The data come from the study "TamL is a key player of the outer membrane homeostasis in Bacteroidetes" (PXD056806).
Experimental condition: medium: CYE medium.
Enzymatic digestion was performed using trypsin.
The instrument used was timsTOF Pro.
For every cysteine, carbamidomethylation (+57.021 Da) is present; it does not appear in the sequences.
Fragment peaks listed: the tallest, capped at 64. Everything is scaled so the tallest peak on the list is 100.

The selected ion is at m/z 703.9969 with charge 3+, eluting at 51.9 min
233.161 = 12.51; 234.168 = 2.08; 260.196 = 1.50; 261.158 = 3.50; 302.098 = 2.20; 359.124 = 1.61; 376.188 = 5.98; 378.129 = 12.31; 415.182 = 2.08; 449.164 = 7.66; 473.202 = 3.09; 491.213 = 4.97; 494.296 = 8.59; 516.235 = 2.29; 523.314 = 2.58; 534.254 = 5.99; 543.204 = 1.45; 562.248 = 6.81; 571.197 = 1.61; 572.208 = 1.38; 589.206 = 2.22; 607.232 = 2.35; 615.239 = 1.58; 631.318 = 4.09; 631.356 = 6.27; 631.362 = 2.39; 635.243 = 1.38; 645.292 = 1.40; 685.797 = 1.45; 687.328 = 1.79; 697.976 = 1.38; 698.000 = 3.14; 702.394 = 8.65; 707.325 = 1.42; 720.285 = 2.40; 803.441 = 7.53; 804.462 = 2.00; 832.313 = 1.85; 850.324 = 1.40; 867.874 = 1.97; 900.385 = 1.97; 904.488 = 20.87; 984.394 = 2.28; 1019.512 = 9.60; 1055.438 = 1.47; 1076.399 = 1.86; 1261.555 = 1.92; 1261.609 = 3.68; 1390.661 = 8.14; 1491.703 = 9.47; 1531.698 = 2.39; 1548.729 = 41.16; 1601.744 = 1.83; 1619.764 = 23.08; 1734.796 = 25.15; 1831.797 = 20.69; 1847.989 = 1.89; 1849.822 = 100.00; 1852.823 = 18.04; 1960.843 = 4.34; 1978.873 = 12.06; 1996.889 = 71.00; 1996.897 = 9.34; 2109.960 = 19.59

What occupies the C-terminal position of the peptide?
Lysine (K)

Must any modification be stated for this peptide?
Nope.

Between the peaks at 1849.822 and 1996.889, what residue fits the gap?
Observed difference: 147.067. Matching residue: phenylalanine (F). Residue mass: 147.068.

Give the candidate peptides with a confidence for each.
IFDDAGTENQDTTAHSFLK (0.99)

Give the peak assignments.
260.196 y2, 261.158 b2, 302.098 internal DDA, 376.188 b3, 378.129 internal FDD, 449.164 internal FDDA, 473.202 b4-H2O, 491.213 b4, 494.296 y4, 534.254 a5, 562.248 b5, 631.318 y11++, 631.356 y5, 702.394 y6, 803.441 y7, 904.488 y8, 1019.512 y9, 1261.609 y11, 1390.661 y12, 1491.703 y13, 1531.698 y14-NH3, 1548.729 y14, 1601.744 y15-H2O, 1619.764 y15, 1734.796 y16, 1831.797 y17-H2O, 1849.822 y17, 1978.873 y18-H2O, 1996.889 y18, 2109.960 prec

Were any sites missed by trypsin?
The peptide contains none.

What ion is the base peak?
The peak at m/z 1849.822 is assigned to y17, which represents the last 17 residues (DDAGTENQDTTAHSFLK), charge 1+.